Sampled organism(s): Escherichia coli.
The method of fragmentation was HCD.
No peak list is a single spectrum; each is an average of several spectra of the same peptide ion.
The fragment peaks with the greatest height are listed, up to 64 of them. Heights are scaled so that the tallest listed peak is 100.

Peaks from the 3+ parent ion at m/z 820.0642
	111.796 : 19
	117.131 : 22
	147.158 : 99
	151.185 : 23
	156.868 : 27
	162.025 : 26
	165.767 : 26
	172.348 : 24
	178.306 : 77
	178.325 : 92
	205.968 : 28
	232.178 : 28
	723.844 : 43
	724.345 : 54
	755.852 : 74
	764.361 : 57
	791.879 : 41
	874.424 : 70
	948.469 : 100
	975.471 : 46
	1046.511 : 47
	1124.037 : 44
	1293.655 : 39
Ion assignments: y13-CH4SO++ = 723.844, y13-CH4SO++ 13C = 724.345, y13++ = 755.852, b7 = 764.361, y7 = 874.424, b9 = 948.469, y8 = 975.471, y9 = 1046.511
Top candidate: HN(+0.98)INVNAIAPGYM(+15.99)ATNN(+0.98)TQQLR - 15%; or HN(+0.98)INVNAIAPGYM(+15.99)ATN(+0.98)NTQQLR - 10%; or HNINVN(+0.98)AIAPGYM(+15.99)ATNN(+0.98)TQQLR - 10%; or HNIN(+0.98)VNAIAPGYM(+15.99)ATNN(+0.98)TQQLR - 10%
Same sequence; the site is what is uncertain.